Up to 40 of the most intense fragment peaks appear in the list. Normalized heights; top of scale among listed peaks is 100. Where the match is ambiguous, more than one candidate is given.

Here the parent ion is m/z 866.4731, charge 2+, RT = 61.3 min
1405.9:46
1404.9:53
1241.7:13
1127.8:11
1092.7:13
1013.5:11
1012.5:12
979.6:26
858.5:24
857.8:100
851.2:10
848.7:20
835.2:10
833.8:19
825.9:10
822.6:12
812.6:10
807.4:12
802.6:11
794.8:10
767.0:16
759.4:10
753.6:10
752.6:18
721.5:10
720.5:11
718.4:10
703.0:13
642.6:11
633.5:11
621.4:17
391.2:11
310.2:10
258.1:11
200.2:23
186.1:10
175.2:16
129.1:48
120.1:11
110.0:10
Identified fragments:
| m/z | ion |
|---|---|
| 175.2 | y1 +R |
| 621.4 | y5 |
| 720.5 | y6 +V |
| 807.4 | y7 +S |
| 979.6 | y9 +TA |
| 1092.7 | y10 +L |
| 1404.9 | y13 +PSQ |
| 703.0 | y13²⁺ |
| 767.0 | y14²⁺ +K |
| 802.6 | y15²⁺ +A |
| 200.2 | b2 +QA |
| 1012.5 | b10 |
| 310.2 | b3-H2O |
| 1241.7 | b12-NH3 |
| 857.8 | prec-H2O²⁺ |
| 120.1 | imm F |
| 1405.9 | y13 iso1 |
Shortlist:
1) QAKPSQLTASVFEGLR, 0.99
Formula: C76H126N22O24 | Monoisotopic mass: 1730.9315 Da | Precursor error: +0.1 ppm | Matched intensity: 56% | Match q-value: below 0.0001 | Species: Toxoplasma gondii | Measured neutral mass: 1730.932 Da

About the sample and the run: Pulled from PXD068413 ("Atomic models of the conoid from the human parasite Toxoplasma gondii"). The sample was obtained from Toxoplasma gondii. enzyme=trypsin. MS used: Orbitrap Eclipse. Fragments were measured at unit resolution, so match them within 0.5 m/z.